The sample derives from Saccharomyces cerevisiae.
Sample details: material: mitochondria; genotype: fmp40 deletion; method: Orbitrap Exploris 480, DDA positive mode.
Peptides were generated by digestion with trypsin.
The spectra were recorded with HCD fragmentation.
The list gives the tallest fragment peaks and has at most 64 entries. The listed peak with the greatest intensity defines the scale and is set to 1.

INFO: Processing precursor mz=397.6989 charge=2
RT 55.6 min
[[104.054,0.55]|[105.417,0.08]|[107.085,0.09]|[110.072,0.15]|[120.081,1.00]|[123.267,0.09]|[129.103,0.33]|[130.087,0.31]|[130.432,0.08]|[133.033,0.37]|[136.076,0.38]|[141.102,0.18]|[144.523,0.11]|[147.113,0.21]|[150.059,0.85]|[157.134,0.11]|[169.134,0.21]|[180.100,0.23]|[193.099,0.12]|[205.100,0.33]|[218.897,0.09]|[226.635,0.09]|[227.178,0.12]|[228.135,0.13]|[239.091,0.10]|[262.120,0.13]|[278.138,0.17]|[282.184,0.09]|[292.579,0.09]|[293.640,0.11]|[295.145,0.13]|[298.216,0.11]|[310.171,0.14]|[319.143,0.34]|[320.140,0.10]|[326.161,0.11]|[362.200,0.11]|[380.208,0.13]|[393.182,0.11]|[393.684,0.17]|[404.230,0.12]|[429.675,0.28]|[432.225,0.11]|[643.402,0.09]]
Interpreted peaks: y1 at 150.059; b2 at 205.100; b3 at 319.143; b4 at 432.225; a4 at 404.230; imm M at 104.054; imm F at 120.081
Match: FGNLNVM
Match confidence: fair, 80%
Runners-up: -
Observed mass: 793.383 Da